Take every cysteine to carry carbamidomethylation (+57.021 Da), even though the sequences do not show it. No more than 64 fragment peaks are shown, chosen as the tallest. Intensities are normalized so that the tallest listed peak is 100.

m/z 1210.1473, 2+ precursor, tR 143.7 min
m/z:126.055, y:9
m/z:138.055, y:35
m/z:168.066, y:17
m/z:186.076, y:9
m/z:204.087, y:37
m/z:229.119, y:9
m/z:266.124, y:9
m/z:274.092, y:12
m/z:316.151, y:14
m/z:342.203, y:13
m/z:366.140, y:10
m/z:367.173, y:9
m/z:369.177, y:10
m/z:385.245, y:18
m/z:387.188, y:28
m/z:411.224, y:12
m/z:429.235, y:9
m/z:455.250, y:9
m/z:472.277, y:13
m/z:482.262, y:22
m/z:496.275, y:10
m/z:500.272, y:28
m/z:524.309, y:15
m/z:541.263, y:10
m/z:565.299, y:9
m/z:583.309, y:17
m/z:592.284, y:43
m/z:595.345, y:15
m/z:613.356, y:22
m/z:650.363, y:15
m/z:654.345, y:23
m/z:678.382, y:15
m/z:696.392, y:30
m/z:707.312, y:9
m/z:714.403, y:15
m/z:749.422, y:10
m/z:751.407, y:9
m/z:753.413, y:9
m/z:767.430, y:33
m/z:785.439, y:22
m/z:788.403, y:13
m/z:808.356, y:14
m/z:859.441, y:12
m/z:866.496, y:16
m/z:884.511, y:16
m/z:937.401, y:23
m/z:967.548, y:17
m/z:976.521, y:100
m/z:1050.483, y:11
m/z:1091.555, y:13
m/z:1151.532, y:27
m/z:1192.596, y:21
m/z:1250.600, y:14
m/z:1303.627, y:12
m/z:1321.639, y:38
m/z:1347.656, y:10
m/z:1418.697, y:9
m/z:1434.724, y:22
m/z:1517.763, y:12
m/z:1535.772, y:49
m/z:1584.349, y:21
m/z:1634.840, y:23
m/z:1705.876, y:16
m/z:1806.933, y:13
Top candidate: ASLDLLTAVTIETDPQTHQPVAV
Chance of being right: 0.99
Modifications: none | Formula: C106H175N27O37 | Calculated monoisotopic mass: 2418.2642 Da | Matched intensity: 64% | Taxon: Homo sapiens | Order not shown by the fragments: A1-D4, P15-Q16, H18-Q19, P20-V23
Peak labels: 229.119 [int. LD] | 266.124 [int. HQ] | 316.151 [int. SLD] | 342.203 [int. LDL] | 367.173 [int. QTH] | 369.177 [b4-H2O] | 385.245 [y4] | 387.188 [b4] | 429.235 [int. SLDL] | 472.277 [a5] | 482.262 [b5-H2O] | 496.275 [y5-NH3] | 500.272 [b5] | 592.284 [int. PQTHQ] | 595.345 [b6-H2O] | 613.356 [b6] | 650.363 [y6] | 696.392 [b7-H2O] | 714.403 [b7] | 751.407 [y7] | 767.430 [b8-H2O] | 785.439 [b8] | 866.496 [b9-H2O] | 884.511 [b9] | 967.548 [b10-H2O] | 976.521 [y9] | 1091.555 [y10] | 1192.596 [y11] | 1303.627 [y12-H2O] | 1321.639 [y12] | 1434.724 [y13] | 1517.763 [y14-H2O] | 1535.772 [y14] | 1634.840 [y15] | 1705.876 [y16] | 1806.933 [y17]

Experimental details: Derived from Homo sapiens. Sample conditions: material: stimulated saliva; extract: LysC and trypsin digest; method: nano-LC C18 reversed phase, Q Exactive HF, top12 DDA HCD. Peptide fragmentation: HCD.